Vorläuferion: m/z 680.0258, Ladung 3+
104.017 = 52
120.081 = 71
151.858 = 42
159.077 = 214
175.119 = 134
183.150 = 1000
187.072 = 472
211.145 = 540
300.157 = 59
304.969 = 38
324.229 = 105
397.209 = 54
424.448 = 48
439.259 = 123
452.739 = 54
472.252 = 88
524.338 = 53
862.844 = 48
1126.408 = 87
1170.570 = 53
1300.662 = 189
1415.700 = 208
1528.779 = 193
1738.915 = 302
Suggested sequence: GELPILDLPADFERPAER
Match confidence: high, 99%
Mods: none
Elemental formula: C91H144N24O29
Mass error: +1.2 ppm
Explained intensity: 91%
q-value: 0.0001
Source protein: Surfactin synthase subunit 2 (srfAB, Q04747)
Residues: 1240-1257
Taxon: Bacillus subtilis
Precursor neutral mass: 2037.056 Da
Residues whose order the peaks leave open: G1-E2, L8-D11, F12-R14, P15-E17
Labelled peaks: 175.12 y1+, 472.25 y4+, 452.74 y7++, 1300.66 y11+, 1415.70 y12+, 1528.78 y13+, 1738.92 y15+, 187.07 b2+, 300.16 b3+, 397.21 b4+, 1170.57 y10-NH3+, 159.08 a2+, 183.15 internal LP-CO, 211.15 internal LP, 324.23 internal LPI, 439.26 internal PILD, 120.08 F immonium

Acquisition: Organism of origin: Bacillus subtilis subsp. subtilis str. 168. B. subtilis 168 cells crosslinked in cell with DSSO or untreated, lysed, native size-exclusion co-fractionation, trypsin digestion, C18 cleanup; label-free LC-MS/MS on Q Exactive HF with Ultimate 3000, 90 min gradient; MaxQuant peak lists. Experimental condition: strain: 168. Digestion was done with trypsin.